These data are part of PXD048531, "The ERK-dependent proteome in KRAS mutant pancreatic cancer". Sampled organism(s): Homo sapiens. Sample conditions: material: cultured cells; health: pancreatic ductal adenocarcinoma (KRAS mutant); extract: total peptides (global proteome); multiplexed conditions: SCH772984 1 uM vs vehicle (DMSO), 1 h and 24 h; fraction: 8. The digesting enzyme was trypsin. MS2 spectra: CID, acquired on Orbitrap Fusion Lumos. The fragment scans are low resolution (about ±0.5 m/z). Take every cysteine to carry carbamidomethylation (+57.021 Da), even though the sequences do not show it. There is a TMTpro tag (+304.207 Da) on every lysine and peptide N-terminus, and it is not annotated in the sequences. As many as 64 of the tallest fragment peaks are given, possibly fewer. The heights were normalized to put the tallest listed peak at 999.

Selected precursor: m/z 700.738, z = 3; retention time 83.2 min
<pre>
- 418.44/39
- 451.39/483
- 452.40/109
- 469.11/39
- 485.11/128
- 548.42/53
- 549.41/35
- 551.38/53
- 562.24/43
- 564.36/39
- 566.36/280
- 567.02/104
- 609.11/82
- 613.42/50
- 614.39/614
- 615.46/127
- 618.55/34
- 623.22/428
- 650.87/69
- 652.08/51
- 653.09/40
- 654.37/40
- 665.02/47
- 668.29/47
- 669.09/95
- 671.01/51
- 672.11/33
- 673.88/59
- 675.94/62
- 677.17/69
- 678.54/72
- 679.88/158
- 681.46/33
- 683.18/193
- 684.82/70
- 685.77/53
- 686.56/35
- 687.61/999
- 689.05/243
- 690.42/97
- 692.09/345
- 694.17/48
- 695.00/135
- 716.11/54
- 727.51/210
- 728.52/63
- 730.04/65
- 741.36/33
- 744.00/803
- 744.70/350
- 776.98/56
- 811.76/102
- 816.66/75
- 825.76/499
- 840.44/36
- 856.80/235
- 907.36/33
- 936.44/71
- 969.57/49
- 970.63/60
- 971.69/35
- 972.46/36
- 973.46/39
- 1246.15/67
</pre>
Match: VLHGEQYLELYK
Probability correct: 99%
Alternative assignments: none close
Modified residues: only the fixed ones
Formula: C86[13C]14H156N18[15N]4O26
Calculated mass: 2099.1912 Da
Intensity explained: 60%
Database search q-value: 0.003
Species: Homo sapiens
Neutral mass: 2099.192 Da
Residues whose order the peaks leave open: V1-H3, G4-E5
Assignments:
- y1, 451.39
- y1 isotope, 452.40
- b6^2, 485.11
- b7^2 or y11^3, 566.36
- y6^2, 567.02
- y2, 614.39
- y2 isotope, 615.46
- b8^2, 623.22
- b3, 654.37
- b9^2, 687.61
- p-H2O^3, 695.00
- y3, 727.51
- y3 isotope, 728.52
- b10^2, 744.00
- b11^2, 825.76
- b5, 840.44
- y4, 856.80
- y5, 969.57